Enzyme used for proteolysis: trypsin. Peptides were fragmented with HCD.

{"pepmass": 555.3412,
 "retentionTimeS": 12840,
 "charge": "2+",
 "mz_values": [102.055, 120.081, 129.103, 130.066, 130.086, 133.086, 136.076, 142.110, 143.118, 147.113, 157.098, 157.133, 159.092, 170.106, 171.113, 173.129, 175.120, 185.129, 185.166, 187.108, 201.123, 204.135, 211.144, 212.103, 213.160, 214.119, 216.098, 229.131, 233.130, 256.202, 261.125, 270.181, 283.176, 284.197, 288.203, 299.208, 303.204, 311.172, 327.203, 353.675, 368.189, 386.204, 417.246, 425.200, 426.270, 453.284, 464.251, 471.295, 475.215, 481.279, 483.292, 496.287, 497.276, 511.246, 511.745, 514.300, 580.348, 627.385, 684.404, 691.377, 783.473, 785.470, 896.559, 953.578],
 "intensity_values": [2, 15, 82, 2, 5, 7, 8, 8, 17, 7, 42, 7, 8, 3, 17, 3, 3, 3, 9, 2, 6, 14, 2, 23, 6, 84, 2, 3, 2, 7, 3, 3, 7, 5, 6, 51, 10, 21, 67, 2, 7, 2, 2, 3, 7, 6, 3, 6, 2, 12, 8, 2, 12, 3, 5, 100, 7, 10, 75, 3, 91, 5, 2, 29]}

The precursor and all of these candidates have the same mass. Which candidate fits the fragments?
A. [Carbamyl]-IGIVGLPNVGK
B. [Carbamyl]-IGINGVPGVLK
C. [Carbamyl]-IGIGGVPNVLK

Choice A ([Carbamyl]-IGIVGLPNVGK). Matched b and y ion counts: 15 for A, 7 for B and 7 for C.

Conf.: confident
Peaks accounted for:
mz,ion
129.103,a1
130.086,y1-NH3
143.118,int GI-CO
147.113,y1
157.098,b1
171.113,int GI
185.166,int IV-CO
187.108,y2-NH3
204.135,y2
211.144,int LP
212.103,int PN
213.160,int IV
214.119,b2
270.181,int GIV
299.208,a3
303.204,y3
311.172,int PNV
327.203,b3
417.246,y4
426.270,b4
483.292,b5
497.276,y5-NH3
514.300,y5
627.385,y6
684.404,y7
783.473,y8
896.559,y9
953.578,y10